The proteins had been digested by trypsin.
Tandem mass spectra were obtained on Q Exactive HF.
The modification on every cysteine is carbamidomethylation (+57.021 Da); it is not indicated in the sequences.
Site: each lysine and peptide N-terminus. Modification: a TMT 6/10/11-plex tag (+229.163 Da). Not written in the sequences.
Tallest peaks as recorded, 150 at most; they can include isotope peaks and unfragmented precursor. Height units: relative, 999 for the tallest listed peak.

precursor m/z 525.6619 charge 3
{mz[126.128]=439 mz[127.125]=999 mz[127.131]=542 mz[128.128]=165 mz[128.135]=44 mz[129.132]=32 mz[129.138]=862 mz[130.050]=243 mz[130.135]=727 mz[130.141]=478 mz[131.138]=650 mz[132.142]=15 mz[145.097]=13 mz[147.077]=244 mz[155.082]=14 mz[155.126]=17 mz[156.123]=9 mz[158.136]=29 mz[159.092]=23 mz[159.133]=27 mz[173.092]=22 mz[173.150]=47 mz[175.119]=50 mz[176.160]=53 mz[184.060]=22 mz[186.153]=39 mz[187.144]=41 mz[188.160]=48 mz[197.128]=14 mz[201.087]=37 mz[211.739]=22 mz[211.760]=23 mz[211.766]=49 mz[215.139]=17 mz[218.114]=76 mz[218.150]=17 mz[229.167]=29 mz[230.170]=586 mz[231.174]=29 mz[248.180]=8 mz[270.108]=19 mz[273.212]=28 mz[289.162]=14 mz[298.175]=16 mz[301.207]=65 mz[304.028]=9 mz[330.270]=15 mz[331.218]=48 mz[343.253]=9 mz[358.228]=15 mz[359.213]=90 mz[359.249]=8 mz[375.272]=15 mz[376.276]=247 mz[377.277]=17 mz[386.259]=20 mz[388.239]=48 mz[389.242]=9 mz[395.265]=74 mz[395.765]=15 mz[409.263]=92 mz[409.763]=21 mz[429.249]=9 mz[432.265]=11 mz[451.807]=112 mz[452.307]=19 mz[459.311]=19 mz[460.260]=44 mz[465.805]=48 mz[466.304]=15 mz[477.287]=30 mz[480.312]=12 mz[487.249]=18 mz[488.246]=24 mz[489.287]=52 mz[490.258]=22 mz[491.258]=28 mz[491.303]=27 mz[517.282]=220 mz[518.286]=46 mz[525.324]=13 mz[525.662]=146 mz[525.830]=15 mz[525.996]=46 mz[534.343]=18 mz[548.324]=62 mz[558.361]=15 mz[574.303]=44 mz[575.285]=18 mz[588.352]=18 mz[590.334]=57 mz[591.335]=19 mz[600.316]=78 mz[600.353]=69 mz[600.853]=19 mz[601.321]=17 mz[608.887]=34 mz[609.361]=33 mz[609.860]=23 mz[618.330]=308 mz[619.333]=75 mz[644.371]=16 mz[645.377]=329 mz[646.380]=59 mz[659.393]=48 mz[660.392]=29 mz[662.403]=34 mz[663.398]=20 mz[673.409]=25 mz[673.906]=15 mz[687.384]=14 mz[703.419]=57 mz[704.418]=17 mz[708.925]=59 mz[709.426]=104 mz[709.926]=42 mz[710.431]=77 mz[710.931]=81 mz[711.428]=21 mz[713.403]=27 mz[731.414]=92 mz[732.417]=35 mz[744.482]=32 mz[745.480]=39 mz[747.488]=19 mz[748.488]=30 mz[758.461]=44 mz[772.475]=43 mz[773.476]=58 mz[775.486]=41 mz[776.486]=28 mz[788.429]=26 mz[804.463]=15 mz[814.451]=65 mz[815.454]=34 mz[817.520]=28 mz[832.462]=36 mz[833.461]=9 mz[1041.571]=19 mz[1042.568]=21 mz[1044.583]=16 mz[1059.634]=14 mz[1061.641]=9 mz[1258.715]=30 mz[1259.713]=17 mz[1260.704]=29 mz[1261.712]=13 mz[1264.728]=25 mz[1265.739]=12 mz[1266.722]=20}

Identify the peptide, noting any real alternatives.
ETKLPGDK, firm, 99%

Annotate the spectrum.
* 127.13 = reporter ion
* 129.14 = reporter ion
* 130.14 = reporter ion
* 131.14 = reporter ion
* 230.17 = intact tag
* 127.13 = reporter ion
* 130.14 = reporter ion
* 126.13 = reporter ion
* 645.38 = y4+
* 376.28 = y1+
* 128.13 = reporter ion
* 525.66 = prec+++
* 409.26 = b3++
* 359.21 = b1+
* 600.35 = b7++
* 548.32 = y3+
* 646.38 = y4+ 13C
* 331.22 = a1+
* 465.81 = b4++
* 526.00 = prec+++ 13C
* 128.14 = reporter ion
* 460.26 = b2+
* 758.46 = y5+
* 608.89 = y7++
* 129.13 = reporter ion
* 231.17 = intact tag 13C
* 817.52 = b3+
* 491.30 = y2+
* 409.76 = b3++ 13C
* 600.85 = b7++ 13C
* 270.11 = internal PGD
* 377.28 = y1+ 13C
* 132.14 = reporter ion 13C
* 466.30 = b4++ 13C
* 558.36 = y6++
* 432.27 = a2+
* 359.25 = y1-NH3+
Probable co-eluting peptide: ASETLTAQ, 2+, precursor 525.29. Ions: y1+ 147.08, y2+ 218.11, b2+ 388.24, b3+ 517.28, b4+ 618.33, b5+ 731.41, b6+ 832.46